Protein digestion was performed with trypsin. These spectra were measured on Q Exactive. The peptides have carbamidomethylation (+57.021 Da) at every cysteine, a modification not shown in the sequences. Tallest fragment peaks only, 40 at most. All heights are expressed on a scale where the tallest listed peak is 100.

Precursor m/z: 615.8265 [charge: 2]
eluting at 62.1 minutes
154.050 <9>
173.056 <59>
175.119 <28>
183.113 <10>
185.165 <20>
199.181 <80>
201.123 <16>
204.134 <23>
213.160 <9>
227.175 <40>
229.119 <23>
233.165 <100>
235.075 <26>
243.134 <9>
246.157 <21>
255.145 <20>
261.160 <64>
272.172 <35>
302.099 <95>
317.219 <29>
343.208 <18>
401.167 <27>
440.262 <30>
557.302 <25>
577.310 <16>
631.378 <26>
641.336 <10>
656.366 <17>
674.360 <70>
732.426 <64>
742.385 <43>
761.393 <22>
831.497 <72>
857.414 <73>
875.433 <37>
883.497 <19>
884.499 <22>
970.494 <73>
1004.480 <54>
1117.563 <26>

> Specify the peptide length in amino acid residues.
Residue count: 11.

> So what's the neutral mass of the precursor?
By the relation M = (m/z − 1.00728) × 2, M is 1229.638 Da.

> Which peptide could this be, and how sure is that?
LLENSPSFAPR
How sure: almost certain

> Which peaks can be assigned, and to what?
y(1) (175.12), a(2) (199.18), b(2) (227.18), y(2)-NH3 (255.15), y(2) (272.17), y(3) (343.21), y(5) (577.31), y(6) (674.36), y(7) (761.39), y(8) (875.43), y(9) (1004.48), y(10) (1117.56)